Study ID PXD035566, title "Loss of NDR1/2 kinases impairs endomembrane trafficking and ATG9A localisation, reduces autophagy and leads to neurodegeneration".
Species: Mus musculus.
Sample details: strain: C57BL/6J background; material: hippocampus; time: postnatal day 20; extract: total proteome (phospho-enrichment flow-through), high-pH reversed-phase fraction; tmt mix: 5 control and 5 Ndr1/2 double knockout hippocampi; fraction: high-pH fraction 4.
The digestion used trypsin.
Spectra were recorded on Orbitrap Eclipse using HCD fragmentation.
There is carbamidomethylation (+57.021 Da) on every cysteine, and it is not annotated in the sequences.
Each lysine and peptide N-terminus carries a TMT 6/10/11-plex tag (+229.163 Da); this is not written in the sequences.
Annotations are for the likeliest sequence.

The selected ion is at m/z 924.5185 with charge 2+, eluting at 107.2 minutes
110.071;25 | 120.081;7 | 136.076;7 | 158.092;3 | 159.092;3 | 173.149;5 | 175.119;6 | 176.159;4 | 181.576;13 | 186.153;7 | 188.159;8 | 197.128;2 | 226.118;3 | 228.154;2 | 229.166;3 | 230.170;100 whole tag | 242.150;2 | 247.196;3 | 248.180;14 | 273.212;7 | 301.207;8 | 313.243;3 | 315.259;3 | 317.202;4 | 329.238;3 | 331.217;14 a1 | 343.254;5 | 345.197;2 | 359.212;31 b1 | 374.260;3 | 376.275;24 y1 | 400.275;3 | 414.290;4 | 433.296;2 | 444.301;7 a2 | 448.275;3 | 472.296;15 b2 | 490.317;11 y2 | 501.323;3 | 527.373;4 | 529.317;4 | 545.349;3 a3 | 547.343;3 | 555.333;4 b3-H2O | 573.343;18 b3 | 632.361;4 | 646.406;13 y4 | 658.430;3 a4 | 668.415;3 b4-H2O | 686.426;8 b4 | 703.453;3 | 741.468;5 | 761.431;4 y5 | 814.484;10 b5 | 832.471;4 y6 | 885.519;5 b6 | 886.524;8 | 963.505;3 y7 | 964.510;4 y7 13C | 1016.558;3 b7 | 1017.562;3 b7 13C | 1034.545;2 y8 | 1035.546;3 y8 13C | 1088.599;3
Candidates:
1. ELTLQAMADGVNK (confidence 99%)
Modifications: only the fixed ones | Chemical formula: C74[13C]8H140N18[15N]2O25S | Cleavages seen: 11 of 12 | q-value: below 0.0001 | Species: Mus musculus | Measured neutral mass: 1847.022 Da | Order not fixed by the main ion series: G10-V11